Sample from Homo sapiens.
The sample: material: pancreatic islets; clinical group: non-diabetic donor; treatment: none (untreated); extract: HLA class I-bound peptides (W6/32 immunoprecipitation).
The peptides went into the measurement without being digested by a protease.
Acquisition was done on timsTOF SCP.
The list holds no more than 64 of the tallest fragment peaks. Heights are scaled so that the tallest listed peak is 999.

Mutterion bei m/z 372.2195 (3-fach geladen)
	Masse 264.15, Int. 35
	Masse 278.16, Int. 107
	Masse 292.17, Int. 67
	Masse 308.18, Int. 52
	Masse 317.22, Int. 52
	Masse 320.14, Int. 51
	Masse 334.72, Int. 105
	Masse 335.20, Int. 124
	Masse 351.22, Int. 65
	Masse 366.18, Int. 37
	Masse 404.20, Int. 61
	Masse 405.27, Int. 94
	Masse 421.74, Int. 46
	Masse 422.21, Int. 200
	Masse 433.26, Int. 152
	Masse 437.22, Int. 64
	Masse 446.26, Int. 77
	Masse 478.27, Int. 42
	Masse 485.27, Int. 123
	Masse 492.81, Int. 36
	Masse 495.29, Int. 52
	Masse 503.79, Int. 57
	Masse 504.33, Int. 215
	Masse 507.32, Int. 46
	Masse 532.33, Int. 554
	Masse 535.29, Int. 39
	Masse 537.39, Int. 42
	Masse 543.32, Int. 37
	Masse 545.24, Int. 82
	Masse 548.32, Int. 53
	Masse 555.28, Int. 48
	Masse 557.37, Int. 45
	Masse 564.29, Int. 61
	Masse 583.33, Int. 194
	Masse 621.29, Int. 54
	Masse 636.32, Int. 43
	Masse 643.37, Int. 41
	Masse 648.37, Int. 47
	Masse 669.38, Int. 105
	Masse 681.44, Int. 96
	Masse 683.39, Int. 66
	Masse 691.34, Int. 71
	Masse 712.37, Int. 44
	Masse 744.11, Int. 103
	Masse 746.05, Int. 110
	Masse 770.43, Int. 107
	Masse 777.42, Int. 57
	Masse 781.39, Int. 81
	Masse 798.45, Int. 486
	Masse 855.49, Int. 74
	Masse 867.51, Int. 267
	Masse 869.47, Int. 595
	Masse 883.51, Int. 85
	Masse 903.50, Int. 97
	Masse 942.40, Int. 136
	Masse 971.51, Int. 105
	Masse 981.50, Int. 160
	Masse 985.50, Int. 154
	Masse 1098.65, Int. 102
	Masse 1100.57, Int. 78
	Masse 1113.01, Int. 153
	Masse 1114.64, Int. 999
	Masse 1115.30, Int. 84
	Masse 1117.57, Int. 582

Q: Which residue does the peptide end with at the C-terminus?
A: Lysine [K].

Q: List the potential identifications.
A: RLYVHEAVK, probability 0.99

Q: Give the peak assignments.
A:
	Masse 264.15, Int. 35 ?
	Masse 278.16, Int. 107 ?
	Masse 292.17, Int. 67 y5++
	Masse 308.18, Int. 52 ?
	Masse 317.22, Int. 52 y3
	Masse 320.14, Int. 51 ?
	Masse 334.72, Int. 105 ?
	Masse 335.20, Int. 124 b5++
	Masse 351.22, Int. 65 ?
	Masse 366.18, Int. 37 VHE internal
	Masse 404.20, Int. 61 ?
	Masse 405.27, Int. 94 a3
	Masse 421.74, Int. 46 ?
	Masse 422.21, Int. 200 ?
	Masse 433.26, Int. 152 b3
	Masse 437.22, Int. 64 VHEA internal
	Masse 446.26, Int. 77 y4
	Masse 478.27, Int. 42 ?
	Masse 485.27, Int. 123 ?
	Masse 492.81, Int. 36 ?
	Masse 495.29, Int. 52 ?
	Masse 503.79, Int. 57 ?
	Masse 504.33, Int. 215 a4
	Masse 507.32, Int. 46 ?
	Masse 532.33, Int. 554 b4
	Masse 535.29, Int. 39 ?
	Masse 537.39, Int. 42 ?
	Masse 543.32, Int. 37 ?
	Masse 545.24, Int. 82 ?
	Masse 548.32, Int. 53 ?
	Masse 555.28, Int. 48 ?
	Masse 557.37, Int. 45 ?
	Masse 564.29, Int. 61 ?
	Masse 583.33, Int. 194 y5
	Masse 621.29, Int. 54 ?
	Masse 636.32, Int. 43 ?
	Masse 643.37, Int. 41 ?
	Masse 648.37, Int. 47 ?
	Masse 669.38, Int. 105 b5
	Masse 681.44, Int. 96 ?
	Masse 683.39, Int. 66 ?
	Masse 691.34, Int. 71 ?
	Masse 712.37, Int. 44 ?
	Masse 744.11, Int. 103 ?
	Masse 746.05, Int. 110 ?
	Masse 770.43, Int. 107 a6
	Masse 777.42, Int. 57 ?
	Masse 781.39, Int. 81 b6-NH3
	Masse 798.45, Int. 486 b6
	Masse 855.49, Int. 74 ?
	Masse 867.51, Int. 267 ?
	Masse 869.47, Int. 595 b7
	Masse 883.51, Int. 85 ?
	Masse 903.50, Int. 97 ?
	Masse 942.40, Int. 136 ?
	Masse 971.51, Int. 105 ?
	Masse 981.50, Int. 160 ?
	Masse 985.50, Int. 154 ?
	Masse 1098.65, Int. 102 ?
	Masse 1100.57, Int. 78 ?
	Masse 1113.01, Int. 153 ?
	Masse 1114.64, Int. 999 precursor
	Masse 1115.30, Int. 84 ?
	Masse 1117.57, Int. 582 ?

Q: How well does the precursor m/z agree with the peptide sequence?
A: The theoretical m/z is 372.2171, which gives an error of +6.4 ppm.

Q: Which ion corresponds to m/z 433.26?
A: The peak at m/z 433.26 is assigned to b3, which represents the first 3 residues (RLY), charge 1+.